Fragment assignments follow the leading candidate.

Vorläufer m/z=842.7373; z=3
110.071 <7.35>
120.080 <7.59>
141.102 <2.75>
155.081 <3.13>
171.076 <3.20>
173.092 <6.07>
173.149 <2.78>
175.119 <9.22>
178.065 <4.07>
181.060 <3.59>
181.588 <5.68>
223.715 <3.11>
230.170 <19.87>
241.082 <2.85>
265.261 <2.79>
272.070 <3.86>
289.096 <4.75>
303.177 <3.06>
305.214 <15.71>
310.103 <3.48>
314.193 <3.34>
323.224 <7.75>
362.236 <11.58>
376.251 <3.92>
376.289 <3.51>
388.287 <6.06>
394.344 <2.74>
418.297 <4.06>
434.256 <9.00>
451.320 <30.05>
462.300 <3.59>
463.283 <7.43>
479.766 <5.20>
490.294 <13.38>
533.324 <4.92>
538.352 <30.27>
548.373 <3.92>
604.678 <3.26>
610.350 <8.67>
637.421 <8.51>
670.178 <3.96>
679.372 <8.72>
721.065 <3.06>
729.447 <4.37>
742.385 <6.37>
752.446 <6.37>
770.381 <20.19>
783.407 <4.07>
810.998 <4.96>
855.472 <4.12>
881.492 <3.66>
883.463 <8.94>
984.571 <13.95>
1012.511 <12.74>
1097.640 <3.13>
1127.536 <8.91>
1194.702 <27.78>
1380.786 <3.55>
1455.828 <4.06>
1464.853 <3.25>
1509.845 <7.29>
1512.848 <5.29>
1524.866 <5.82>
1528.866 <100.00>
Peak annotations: [(451.320, "y1"), (538.352, "y2"), (637.421, "y3"), (752.446, "y4"), (881.492, "y5"), (376.251, "b1"), (463.283, "b2"), (610.350, "b3"), (770.381, "b4"), (883.463, "b5"), (1012.511, "b6"), (1127.536, "b7"), (742.385, "a4"), (855.472, "a5"), (120.080, "immonium F"), (305.214, "intact tag")]
Match: [TMTpro]-ASFC[Carbamidomethyl]LEDTEC[Carbamidomethyl]QEDVSK[TMTpro]
Reliability: almost certain, 99%
Mass error: -0.4 ppm; Intensity explained: 33%; Protein match: Lysyl oxidase homolog 3 (Loxl3, Q9Z175); Position in protein: 636-651; Protein's organism: Mus musculus; Observed mass: 2525.190 Da

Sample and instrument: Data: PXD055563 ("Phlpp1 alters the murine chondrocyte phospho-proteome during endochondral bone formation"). Material from Mus musculus was analysed. The study asks whether the phosphatases Phlpp1 and Phlpp2 regulate endochondral ossification and how their loss changes chondrocyte signaling. Chondrocytes from wild type, Phlpp1-/-, Phlpp2-/- and Phlpp1/2 double knockout mice were profiled by TMTpro-multiplexed total and phospho-proteomics, alongside transcriptomics. Sample details: material: chondrocytes; extract: total protein (unenriched); fraction: 06. For digestion, trypsin was used. Measurements were performed with Orbitrap Fusion Lumos as the instrument.